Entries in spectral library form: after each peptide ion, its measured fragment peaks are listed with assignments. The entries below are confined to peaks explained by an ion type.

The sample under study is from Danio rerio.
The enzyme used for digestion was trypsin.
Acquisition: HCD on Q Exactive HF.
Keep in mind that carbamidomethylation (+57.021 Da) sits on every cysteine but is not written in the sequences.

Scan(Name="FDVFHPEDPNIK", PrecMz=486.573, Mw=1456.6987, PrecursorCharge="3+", msms=[(110.072,208,"H immonium"),(120.081,1000,"F immonium"),(129.103,123,"y1-H2O"),(130.087,65,"y1-NH3"),(147.113,116,"y1"),(235.109,62,"a2"),(260.198,33,"y2"),(263.103,46,"b2"),(384.205,47,"int VFH"),(471.294,179,"y4"),(475.243,36,"y8(2+)"),(499.232,59,"int DVFH"),(812.417,172,"y7")])
How sure: 0.99

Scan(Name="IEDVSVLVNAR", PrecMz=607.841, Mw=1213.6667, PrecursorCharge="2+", msms=[(175.119,472,"y1"),(215.140,519,"a2"),(243.134,456,"b2"),(358.161,611,"b3"),(459.275,240,"y4"),(572.354,454,"y5"),(671.427,255,"y6"),(758.454,1000,"y7"),(857.533,247,"y8"),(972.554,797,"y9"),(1101.611,224,"y10")])
How sure: 0.99